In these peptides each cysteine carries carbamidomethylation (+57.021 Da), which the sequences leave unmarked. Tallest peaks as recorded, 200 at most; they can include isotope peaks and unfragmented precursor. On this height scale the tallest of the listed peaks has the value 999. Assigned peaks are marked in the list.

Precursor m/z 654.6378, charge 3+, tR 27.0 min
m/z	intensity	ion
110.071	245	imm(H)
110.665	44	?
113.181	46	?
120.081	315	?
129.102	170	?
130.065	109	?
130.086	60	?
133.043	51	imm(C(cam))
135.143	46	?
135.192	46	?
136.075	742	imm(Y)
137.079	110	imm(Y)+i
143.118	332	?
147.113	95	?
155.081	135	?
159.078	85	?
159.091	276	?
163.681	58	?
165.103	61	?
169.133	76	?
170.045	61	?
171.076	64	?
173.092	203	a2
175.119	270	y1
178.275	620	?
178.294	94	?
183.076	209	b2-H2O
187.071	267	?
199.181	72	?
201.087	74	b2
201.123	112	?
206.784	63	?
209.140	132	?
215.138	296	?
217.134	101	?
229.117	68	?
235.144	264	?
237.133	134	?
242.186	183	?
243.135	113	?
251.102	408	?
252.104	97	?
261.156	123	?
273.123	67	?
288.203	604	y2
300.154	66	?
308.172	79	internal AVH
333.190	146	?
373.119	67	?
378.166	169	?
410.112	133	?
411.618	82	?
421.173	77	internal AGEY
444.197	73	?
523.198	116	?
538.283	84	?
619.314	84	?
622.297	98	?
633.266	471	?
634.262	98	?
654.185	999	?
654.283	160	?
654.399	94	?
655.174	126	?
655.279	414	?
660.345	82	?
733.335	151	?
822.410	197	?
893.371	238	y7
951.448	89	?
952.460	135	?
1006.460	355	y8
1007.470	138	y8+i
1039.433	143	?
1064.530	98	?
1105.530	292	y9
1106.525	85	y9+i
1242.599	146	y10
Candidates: {"EAGEYAVHVLCNSEDIR": "99%"}
PTMs: only the fixed ones
Cleavages seen: 7 of 16
Organism: Homo sapiens
Cleavage: one end was not made by the enzyme

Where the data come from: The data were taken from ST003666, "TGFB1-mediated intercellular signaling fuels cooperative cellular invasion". Sample origin: Homo sapiens. Conditions of this sample: material: conditioned medium; strain: follower subpopulation. Peptides were generated by digestion with trypsin. Note that the data were acquired on Thermo Orbitrap Fusion Lumos Tribrid with HCD fragmentation.